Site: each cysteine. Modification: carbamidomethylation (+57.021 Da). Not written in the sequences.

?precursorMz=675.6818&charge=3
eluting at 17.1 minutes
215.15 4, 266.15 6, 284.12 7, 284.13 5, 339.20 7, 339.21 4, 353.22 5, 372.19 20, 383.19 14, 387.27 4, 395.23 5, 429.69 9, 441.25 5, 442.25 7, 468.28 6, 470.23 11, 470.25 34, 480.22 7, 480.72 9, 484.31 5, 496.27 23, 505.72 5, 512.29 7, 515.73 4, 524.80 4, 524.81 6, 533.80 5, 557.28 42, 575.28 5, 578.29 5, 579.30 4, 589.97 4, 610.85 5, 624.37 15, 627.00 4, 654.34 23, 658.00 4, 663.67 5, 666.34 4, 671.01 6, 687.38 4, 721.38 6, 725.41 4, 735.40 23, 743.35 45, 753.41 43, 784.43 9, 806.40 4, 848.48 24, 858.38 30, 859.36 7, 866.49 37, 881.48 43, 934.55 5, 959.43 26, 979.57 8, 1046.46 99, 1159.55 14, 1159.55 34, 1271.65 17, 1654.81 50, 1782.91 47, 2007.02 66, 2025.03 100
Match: ELKPDAVIISTDWSSHAR, 99%
Modifications: none | Formula: C89H141N25O29 | Calculated monoisotopic mass: 2024.0327 Da | Share of listed intensity explained: 70% | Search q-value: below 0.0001 | Organism: Akkermansia muciniphila | Observed mass: 2024.024 Da | Stretches of unproven order: E1-L2, D5-A6, S15-R18
Explained peaks: 470.25 = y4; 557.28 = y5 +S; 743.35 = y6 +W; 372.19 = y6^2; 858.38 = y7 +D; 429.69 = y7^2; 959.43 = y8 +T; 480.22 = y8^2; 1046.46 = y9 +S; 1159.55 = y10 +I; 1654.81 = y15; 1782.91 = y16 +K; 468.28 = b4; 654.34 = b6 +DA; 753.41 = b7 +V; 866.49 = b8 +I; 979.57 = b9 +I; 533.80 = b10^2 +S; 353.22 = b3-H2O; 735.40 = b7-H2O; 848.48 = b8-H2O; 524.81 = b10-H2O^2; 2025.03 = p; 284.12 = int(PDA); 383.19 = int(PDAV); 496.27 = int(PDAVI); 480.72 = y8^2 isotope

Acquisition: The sample analysed here came from Akkermansia muciniphila ATCC BAA-835. The sample: strain: ATCC BAA-835; treatment: monoculture; medium: BHI base medium; material: cell pellet; time: 24 h. Protease: trypsin. Acquisition instrument: timsTOF Pro.